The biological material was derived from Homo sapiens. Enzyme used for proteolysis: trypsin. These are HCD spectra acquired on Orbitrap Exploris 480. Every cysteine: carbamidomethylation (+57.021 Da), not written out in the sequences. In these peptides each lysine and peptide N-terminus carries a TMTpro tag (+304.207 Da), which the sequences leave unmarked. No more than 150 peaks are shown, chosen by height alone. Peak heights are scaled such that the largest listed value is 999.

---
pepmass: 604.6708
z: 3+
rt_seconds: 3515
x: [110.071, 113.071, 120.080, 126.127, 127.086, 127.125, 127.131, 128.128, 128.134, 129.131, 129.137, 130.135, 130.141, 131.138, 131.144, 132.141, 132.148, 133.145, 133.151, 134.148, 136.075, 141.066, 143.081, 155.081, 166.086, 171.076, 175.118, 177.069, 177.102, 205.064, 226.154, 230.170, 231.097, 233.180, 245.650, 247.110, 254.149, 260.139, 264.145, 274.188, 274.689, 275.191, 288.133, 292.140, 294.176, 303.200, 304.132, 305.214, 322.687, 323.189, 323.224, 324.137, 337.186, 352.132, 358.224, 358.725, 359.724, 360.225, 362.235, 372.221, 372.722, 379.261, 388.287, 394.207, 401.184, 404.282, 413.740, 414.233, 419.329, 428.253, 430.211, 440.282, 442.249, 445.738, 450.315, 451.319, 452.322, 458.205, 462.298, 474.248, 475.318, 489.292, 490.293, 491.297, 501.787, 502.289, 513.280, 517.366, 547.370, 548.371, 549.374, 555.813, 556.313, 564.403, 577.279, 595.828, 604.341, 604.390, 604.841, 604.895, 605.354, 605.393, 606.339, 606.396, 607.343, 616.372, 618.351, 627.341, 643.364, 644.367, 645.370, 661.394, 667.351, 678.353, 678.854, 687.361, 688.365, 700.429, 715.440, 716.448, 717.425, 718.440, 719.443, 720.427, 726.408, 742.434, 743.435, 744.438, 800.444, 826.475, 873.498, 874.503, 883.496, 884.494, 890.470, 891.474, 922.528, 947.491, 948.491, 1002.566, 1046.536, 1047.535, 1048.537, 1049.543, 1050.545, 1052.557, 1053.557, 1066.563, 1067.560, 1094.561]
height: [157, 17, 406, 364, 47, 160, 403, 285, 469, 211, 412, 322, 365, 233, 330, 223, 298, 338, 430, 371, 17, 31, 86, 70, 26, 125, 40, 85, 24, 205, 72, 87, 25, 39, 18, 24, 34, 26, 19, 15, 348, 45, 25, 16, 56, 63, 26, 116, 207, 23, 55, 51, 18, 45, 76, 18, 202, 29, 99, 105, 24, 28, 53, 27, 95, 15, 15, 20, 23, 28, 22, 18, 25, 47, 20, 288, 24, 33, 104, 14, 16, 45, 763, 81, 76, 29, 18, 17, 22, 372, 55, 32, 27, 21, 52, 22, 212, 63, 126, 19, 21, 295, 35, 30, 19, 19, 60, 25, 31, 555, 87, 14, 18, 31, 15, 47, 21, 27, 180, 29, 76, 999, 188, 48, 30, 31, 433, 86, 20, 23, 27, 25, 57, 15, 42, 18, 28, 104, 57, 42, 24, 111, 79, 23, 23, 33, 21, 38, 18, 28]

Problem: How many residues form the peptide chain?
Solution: 12 residues in total.

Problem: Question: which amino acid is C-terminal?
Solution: Lysine, K.

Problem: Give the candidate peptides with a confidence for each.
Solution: GQPGVM(+15.99)GFP(+15.99)GPK
Match confidence: highly likely

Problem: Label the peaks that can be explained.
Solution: 451.319 is y1 +K | 548.371 is y2 +P | 274.689 is y2++ | 303.200 is y3++ +G | 718.440 is y4 +P(+15.99) | 359.724 is y4++ | 922.528 is y6 +GF | 362.235 is b1 +G | 490.293 is b2 +Q | 644.367 is b4 +PG | 743.435 is b5 +V | 890.470 is b6 +M(+15.99) | 947.491 is b7 +G | 1094.561 is b8 +F | 700.429 is y4-H2O | 627.341 is b4-NH3 | 726.408 is b5-NH3 | 826.475 is b6-CH4SO | 883.496 is b7-CH4SO | 462.298 is a2 | 616.372 is a4 | 715.440 is a5 | 1066.563 is a8 | 127.086 is internal PG-CO | 143.081 is internal P(+15.99)G-CO | 155.081 is internal PG | 171.076 is internal P(+15.99)G | 177.069 is internal M(+15.99)G-CO | 205.064 is internal M(+15.99)G | 247.110 is internal VM(+15.99) | 254.149 is internal PGV | 304.132 is internal GVM(+15.99) | 352.132 is internal M(+15.99)GF | 401.184 is internal PGVM(+15.99) | 458.205 is internal PGVM(+15.99)G | 120.080 is imm. F | 305.214 is cleaved tag | 126.127 is reporter ion | 127.125 is reporter ion | 127.131 is reporter ion | 128.128 is reporter ion | 128.134 is reporter ion | 129.131 is reporter ion | 129.137 is reporter ion | 130.135 is reporter ion | 130.141 is reporter ion | 131.138 is reporter ion | 131.144 is reporter ion | 132.141 is reporter ion | 132.148 is reporter ion | 133.145 is reporter ion | 133.151 is reporter ion | 134.148 is reporter ion | 275.191 is y2++ 13C | 360.225 is y4++ 13C | 452.322 is y1 13C | 491.297 is b2 13C | 549.374 is y2 13C | 645.370 is b4 13C | 716.448 is a5 13C | 719.443 is y4 13C | 744.438 is b5 13C | 884.494 is b7-CH4SO 13C | 891.474 is b6 13C | 948.491 is b7 13C | 1067.560 is a8 13C